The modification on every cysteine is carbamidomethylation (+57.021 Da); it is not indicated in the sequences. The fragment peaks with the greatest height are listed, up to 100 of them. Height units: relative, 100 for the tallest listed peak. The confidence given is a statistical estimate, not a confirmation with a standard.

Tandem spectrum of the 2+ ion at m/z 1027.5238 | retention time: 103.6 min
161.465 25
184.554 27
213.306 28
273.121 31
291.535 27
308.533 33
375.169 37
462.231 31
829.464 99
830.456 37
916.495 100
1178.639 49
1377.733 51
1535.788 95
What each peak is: 829.46 (y7) | 916.50 (y8) | 1178.64 (y10) | 1377.73 (y12) | 1535.79 (y14) | 273.12 (b3)
Best hit: ANSFVGTAQYVSPELLTEK, very likely, 90%
Modified residues: none | Formula: C92H144N22O31 | Precursor mass error: -1.8 ppm | Intensity explained: 63% | Bonds covered: 6 of 18 | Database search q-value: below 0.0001

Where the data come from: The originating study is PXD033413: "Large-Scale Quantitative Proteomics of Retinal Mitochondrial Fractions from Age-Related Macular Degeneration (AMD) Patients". The biological source of the sample is Homo sapiens. Sample details: material: retinal pigment epithelium, organelle-enriched fraction; clinical group: no AMD (Minnesota Grading System stage 1). Proteins were digested with trypsin. Instrument = Orbitrap Fusion Lumos.